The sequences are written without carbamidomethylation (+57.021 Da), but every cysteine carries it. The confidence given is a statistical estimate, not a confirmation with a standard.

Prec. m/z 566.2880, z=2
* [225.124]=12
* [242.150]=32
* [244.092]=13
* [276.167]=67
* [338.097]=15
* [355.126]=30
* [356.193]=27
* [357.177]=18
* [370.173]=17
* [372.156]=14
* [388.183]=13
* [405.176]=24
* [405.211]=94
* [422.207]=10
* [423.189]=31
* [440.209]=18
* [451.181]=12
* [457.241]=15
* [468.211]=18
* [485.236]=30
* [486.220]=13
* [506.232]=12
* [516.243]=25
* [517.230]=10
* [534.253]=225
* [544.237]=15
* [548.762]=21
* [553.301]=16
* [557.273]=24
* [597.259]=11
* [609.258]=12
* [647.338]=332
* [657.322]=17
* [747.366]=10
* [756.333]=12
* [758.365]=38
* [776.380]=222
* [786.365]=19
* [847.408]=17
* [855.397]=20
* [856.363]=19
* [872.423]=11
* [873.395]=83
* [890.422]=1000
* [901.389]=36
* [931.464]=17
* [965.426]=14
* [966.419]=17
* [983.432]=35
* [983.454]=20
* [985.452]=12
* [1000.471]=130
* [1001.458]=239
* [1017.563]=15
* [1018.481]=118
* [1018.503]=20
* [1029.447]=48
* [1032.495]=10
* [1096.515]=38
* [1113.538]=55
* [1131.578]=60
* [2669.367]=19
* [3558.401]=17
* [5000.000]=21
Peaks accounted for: y2 (276.17); y3 (405.21); y4 (534.25); y5 (647.34); y6 (776.38); y7 (890.42); y8 (1018.48); b2 (242.15); b3 (356.19); b4 (485.24); y3-NH3 (388.18); y4-H2O (516.24); y4-NH3 (517.23); y6-H2O (758.37); y7-NH3 (873.40); y8-H2O (1000.47); y8-NH3 (1001.46); b2-NH3 (225.12); b4-NH3 (468.21); a4 (457.24); int(NE) (244.09); int(NEL) (357.18); int(NELE) (486.22)
Suggested sequence: LQNELEETR, very high
Modifications: none | Matched intensity: 76% | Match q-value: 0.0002 | Observed mass: 1130.561 Da | Order not shown by the fragments: T8-R9

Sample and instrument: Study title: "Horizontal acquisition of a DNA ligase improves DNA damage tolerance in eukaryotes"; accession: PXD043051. The sample originates from Adineta vaga. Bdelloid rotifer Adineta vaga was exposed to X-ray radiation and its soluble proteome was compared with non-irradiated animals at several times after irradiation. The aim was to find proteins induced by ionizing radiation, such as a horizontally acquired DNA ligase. Conditions of this sample: material: whole animal soluble protein extract. Protease used: trypsin. What were the spectra measured on? timsTOF Pro.